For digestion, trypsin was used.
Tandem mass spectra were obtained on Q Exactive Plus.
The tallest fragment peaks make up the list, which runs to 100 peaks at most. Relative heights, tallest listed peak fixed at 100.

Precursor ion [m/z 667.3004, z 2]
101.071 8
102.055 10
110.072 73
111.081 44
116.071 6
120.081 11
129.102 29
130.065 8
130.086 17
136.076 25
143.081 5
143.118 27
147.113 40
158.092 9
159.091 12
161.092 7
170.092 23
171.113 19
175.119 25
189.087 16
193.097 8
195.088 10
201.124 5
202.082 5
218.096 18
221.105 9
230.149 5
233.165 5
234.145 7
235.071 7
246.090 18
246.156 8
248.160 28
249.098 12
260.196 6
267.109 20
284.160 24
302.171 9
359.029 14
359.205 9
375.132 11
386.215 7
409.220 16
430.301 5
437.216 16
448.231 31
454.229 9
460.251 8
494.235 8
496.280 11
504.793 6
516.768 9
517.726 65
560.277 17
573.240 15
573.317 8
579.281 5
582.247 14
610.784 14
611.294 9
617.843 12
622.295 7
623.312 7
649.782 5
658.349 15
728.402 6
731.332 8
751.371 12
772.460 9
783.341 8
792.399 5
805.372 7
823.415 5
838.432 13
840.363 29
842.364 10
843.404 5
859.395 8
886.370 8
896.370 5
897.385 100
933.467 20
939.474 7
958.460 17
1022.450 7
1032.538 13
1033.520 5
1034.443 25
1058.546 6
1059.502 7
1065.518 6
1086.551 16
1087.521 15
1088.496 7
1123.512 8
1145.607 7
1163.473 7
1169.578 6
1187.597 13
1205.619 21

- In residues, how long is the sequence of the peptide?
  It has 12 residues.

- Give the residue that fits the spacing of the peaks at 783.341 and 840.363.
  The observed gap, 57.022, agrees with the residue mass of glycine (G), 57.021.

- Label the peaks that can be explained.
  102.055 immonium E; 110.072 immonium H; 136.076 immonium Y; 143.118 a2; 158.092 y1-NH3; 159.091 immonium W; 171.113 b2; 175.119 y1; 409.220 a4; 437.216 b4; 448.231 y3; 494.235 b5; 517.726 y9^2; 573.240 y10-H2O^2; 582.247 y10^2; 783.341 y6; 840.363 y7; 886.370 b9; 897.385 y8; 1034.443 y9

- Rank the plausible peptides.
  GIEHGGGYDSWR, probability 99%